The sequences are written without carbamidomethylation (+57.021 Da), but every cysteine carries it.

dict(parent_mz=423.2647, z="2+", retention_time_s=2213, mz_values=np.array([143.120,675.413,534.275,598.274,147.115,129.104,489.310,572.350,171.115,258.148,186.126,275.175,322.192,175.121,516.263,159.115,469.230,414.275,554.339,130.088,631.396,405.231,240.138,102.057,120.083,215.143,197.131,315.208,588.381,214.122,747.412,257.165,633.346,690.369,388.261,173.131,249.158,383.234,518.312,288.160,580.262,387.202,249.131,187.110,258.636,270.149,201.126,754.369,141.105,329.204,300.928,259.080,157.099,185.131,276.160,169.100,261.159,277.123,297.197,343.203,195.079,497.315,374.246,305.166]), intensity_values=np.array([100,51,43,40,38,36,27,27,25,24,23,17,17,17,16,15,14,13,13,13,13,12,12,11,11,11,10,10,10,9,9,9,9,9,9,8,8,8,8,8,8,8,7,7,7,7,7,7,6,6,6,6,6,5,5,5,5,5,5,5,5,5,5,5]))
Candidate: GLSVTIQK
P(correct): 99%
Not ruled out: n/a
Calculated monoisotopic mass: 844.5018 Da
Error: +15.4 ppm
Explained intensity: 44%
Backbone bonds with an ion: 6 of 7
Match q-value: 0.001
What each peak is: 147.115: y1 | 275.175: y2 | 388.261: y3 | 489.310: y4 | 588.381: y5 | 675.413: y6 | 171.115: b2 | 258.148: b3 | 129.104: y1-H2O | 130.088: y1-NH3 | 257.165: y2-H2O | 329.204: y6-H2O^2 | 240.138: b3-H2O | 143.120: a2 | 270.149: int SVT-H2O | 288.160: int SVT | 343.203: int TIQ
Probably co-isolated: KSVVTGVEM[+15.9949]FR (3+), giving 175.121: y1 | 315.208: b3 | 322.192: y2 | 414.275: b4 | 469.230: y3 | 572.350: b6 | 598.274: y4 | 754.369: y6

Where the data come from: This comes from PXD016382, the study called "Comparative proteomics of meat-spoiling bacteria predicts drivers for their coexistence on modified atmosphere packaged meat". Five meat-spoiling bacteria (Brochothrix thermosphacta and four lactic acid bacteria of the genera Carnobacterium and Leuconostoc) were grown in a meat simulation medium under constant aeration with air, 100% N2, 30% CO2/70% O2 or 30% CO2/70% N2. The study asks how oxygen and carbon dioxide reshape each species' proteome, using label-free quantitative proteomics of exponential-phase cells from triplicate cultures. Conditions of this sample: material: bacterial cells; medium: meat simulation medium; time: exponential growth phase. The enzyme used for digestion was trypsin. Note that the data were acquired on Q Exactive HF-X with HCD fragmentation.